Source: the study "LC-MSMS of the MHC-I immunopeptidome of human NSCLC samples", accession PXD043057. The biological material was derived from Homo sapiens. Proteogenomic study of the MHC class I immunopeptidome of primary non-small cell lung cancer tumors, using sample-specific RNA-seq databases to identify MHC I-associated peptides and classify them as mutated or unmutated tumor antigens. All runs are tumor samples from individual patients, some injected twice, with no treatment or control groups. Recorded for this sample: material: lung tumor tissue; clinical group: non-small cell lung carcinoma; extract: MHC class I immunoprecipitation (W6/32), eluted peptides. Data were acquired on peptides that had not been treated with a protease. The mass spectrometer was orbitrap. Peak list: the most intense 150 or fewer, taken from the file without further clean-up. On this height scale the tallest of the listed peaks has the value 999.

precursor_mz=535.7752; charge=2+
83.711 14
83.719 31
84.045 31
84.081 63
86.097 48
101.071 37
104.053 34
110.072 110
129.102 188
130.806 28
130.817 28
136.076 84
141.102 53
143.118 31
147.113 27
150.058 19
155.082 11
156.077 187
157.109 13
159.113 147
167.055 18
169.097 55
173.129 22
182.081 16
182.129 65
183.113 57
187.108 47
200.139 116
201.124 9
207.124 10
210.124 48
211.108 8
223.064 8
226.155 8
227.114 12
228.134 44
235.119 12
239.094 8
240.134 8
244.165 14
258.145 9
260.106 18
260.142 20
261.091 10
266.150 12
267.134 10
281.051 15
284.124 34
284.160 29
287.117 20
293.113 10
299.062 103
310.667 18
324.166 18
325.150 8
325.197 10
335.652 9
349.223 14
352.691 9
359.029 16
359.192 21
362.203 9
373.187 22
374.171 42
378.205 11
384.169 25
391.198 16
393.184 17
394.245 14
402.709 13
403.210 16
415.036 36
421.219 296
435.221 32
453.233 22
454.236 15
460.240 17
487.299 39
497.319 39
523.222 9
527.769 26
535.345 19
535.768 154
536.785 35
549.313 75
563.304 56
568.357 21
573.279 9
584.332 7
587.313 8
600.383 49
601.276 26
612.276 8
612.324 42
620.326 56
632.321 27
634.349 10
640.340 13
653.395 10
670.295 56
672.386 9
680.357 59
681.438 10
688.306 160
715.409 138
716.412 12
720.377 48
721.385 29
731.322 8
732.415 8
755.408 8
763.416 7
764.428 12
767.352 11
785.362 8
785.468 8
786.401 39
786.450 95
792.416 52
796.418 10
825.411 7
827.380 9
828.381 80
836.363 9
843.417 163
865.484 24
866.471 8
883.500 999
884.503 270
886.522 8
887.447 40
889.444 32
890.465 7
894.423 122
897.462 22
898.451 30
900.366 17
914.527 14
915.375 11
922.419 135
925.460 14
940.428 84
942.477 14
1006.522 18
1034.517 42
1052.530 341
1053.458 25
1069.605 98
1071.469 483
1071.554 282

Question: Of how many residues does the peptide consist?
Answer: Number of residues: 9.

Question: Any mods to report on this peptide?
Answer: No, nothing to report.

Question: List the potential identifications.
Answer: QVYMKPPAH 99%

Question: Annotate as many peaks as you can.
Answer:
156.077: y1
227.114: y2
324.166: y3
421.219: y4
549.313: y5
680.357: y6
843.417: y7
228.134: b2
391.198: b3
403.210: y4-18
925.460: y8-17
210.124: b2-18
211.108: b2-17
373.187: b3-18
374.171: b3-17
632.321: b5-18
897.462: b8-18
898.451: b8-17
101.071: a1
200.139: a2
266.150: internal PPA
394.245: internal KPPA
84.045: immonium Q-17
84.081: immonium K-17
104.053: immonium M
110.072: immonium H
136.076: immonium Y
Apparently also in the isolation window: RPMSESPHM (2+), giving y1 150.058, y2 287.117, y3 384.169, b5 601.276, b6 688.306, b7 785.362, y8 915.375, b8 922.419